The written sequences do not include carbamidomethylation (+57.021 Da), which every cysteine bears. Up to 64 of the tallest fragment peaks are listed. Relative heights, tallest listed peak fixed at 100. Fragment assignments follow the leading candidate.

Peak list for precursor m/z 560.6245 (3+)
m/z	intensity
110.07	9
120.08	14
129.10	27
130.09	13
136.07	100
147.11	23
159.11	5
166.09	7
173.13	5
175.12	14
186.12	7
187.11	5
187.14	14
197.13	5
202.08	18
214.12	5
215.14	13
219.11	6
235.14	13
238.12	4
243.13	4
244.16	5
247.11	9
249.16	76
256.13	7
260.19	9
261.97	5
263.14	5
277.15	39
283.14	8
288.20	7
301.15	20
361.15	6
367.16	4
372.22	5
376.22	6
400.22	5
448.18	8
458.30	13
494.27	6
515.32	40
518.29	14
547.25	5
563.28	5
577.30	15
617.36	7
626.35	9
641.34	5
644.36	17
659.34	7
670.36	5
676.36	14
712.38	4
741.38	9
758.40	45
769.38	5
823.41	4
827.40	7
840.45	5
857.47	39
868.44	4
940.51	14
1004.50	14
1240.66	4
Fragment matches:
- y1-H2O, 129.10
- y1-NH3, 130.09
- imm Y, 136.07
- y1, 147.11
- internal VS-CO, 159.11
- internal NV-CO, 186.12
- internal VS, 187.11
- internal TL-CO, 187.14
- internal TL-H2O, 197.13
- internal SN, 202.08
- internal NV, 214.12
- internal TL, 215.14
- internal VM[+15.9949]-CO, 219.11
- internal YV-CO, 235.14
- internal GPT-H2O, 238.12
- internal VM[+15.9949], 247.11
- a2, 249.16
- internal GPT, 256.13
- y2, 260.19
- internal YV, 263.14
- b2, 277.15
- internal VSN-H2O, 283.14
- internal VSN, 301.15
- internal NVM[+15.9949], 361.15
- b3, 376.22
- internal SNVM[+15.9949], 448.18
- y4, 458.30
- y5, 515.32
- b5, 577.30
- y6-H2O, 626.35
- y6, 644.36
- b6-NH3, 659.34
- b6, 676.36
- y7-NH3, 741.38
- y7, 758.40
- y8-NH3, 840.45
- y8, 857.47
- y9-CH4SO, 940.51
- y9, 1004.50
Likeliest peptide: LYVSNVM[+15.9949]VNEGPTLK, 99%
Modifications: oxidation on M7 | Share of listed intensity explained: 81% | Backbone bonds with an ion: 11 of 14 | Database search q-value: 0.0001 | Precursor neutral mass: 1678.852 Da

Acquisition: Digestion protease: trypsin. Precursors were fragmented using HCD; instrument: Orbitrap Exploris 480.